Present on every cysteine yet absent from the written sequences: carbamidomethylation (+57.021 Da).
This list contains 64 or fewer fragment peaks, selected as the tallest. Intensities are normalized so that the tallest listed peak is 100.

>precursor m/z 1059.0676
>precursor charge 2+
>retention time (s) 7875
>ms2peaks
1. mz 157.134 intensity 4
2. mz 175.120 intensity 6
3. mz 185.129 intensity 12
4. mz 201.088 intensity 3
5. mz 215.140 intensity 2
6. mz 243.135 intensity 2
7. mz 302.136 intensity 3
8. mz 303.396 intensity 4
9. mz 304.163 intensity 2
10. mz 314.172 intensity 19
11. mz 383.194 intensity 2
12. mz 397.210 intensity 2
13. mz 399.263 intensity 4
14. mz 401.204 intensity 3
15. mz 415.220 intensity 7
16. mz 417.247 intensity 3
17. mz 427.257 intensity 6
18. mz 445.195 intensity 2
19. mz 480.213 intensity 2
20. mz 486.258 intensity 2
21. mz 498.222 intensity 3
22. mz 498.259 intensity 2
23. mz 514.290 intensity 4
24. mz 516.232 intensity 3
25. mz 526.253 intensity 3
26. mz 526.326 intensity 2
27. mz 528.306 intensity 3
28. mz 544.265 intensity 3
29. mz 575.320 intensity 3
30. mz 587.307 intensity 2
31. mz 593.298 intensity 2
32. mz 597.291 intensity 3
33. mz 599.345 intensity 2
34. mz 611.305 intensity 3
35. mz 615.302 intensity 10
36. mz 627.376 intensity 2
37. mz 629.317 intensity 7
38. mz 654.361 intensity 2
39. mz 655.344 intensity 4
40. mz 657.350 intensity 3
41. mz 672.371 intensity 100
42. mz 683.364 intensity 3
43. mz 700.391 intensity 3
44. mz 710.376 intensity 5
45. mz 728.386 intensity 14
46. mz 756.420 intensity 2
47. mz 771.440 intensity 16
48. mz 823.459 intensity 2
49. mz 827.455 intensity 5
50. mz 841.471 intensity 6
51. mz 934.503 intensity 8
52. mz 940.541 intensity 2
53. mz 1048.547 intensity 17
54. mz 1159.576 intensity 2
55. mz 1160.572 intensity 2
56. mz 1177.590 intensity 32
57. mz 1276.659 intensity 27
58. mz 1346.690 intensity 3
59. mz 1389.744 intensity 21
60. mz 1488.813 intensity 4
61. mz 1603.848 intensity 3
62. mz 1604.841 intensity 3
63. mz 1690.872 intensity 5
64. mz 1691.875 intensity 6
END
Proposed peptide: LAEISDVLVENYVPGTLER
Confidence in the match: confident, 99%
Chemical formula: C94H153N23O32
Calculated mass: 2116.1052 Da
Explained intensity: 86%
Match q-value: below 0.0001
Fragment annotation:
* 157.134 = a2
* 175.120 = y1
* 185.129 = b2
* 201.088 = internal-AE
* 215.140 = internal-TL
* 243.135 = internal-EI
* 302.136 = internal-SDV
* 304.163 = y2
* 314.172 = b3
* 399.263 = a4
* 401.204 = internal-AEIS
* 415.220 = internal-ISDV
* 417.247 = y3
* 427.257 = b4
* 445.195 = internal-EISD
* 498.259 = internal-PGTLE
* 514.290 = b5
* 575.320 = y5
* 611.305 = b6-H2O
* 629.317 = b6
* 654.361 = y6-H2O
* 655.344 = y6-NH3
* 672.371 = y6
* 700.391 = a7
* 710.376 = b7-H2O
* 728.386 = b7
* 771.440 = y7
* 823.459 = b8-H2O
* 841.471 = b8
* 934.503 = y8
* 940.541 = b9
* 1048.547 = y9
* 1159.576 = y10-H2O
* 1160.572 = y10-NH3
* 1177.590 = y10
* 1276.659 = y11
* 1346.690 = b12
* 1389.744 = y12
* 1488.813 = y13
* 1603.848 = y14
* 1604.841 = y14 isotope
* 1690.872 = y15
* 1691.875 = y15 isotope

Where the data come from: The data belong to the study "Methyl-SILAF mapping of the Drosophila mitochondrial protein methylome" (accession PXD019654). The sample derives from Drosophila melanogaster. Peptides were generated by digestion with trypsin. The fragmentation method was HCD.